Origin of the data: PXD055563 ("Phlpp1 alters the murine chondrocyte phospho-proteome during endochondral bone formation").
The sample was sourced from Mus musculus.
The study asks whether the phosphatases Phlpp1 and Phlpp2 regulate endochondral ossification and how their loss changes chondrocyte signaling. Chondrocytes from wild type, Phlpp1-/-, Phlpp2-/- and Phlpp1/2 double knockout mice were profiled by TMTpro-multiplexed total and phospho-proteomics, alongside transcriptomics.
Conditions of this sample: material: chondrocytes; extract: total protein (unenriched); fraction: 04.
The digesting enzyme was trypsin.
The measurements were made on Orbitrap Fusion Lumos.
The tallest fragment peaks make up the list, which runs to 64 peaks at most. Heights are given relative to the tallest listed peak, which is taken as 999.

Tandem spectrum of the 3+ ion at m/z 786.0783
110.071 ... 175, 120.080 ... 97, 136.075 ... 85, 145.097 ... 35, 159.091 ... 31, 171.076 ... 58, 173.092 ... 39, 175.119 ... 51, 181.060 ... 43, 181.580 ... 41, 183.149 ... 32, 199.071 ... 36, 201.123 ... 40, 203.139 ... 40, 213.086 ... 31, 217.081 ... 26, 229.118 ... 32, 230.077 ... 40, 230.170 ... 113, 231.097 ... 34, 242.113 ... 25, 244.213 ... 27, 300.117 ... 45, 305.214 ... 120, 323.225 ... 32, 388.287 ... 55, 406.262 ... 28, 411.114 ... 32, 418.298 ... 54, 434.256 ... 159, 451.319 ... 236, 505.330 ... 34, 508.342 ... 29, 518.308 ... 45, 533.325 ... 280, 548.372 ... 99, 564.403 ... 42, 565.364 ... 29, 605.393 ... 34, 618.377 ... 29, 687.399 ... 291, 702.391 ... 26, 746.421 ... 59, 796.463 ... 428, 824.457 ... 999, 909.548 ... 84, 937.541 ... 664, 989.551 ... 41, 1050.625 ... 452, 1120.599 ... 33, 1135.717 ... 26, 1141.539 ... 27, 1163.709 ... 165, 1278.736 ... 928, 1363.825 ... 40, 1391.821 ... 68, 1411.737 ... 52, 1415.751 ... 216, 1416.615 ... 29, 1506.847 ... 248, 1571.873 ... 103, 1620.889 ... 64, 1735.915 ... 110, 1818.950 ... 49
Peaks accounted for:
ion	m/z
b(5)	824.457
b(9)	1278.736
b(6)	937.541
b(7)	1050.625
a(5)	796.463
b(4)	687.399
b(2)	533.325
b(11)	1506.847
immonium H	110.071
b(8)	1163.709
b(1)	434.256
cleaved tag	305.214
b(13)	1735.915
a(6)	909.548
b(10)	1391.821
b(12)	1620.889
b(14)-H2O	1818.950
int. PGHIL	518.308
y(2)	203.139
a(10)	1363.825
int. DN	230.077
int. LD-CO	201.123
int. TA	173.092
int. DT-H2O	199.071
int. TA-CO	145.097
int. TE	231.097
a(2)	505.330
int. LD	229.118
int. TE-H2O	213.086
a(1)	406.262
int. DT	217.081
a(8)	1135.717
Best match: [+304.2071]-EVPGHILLDIDNDTESTAL
Est. probability: 99%
Theoretical neutral mass: 2355.2130 Da | Precursor mass error: +0.0 ppm | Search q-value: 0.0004 | Source protein: Rho GTPase-activating protein 17 (Arhgap17, Q3UIA2) | Neutral mass: 2355.213 Da | Residues the ladder does not order: P3-G4, T14-T17, A18-L19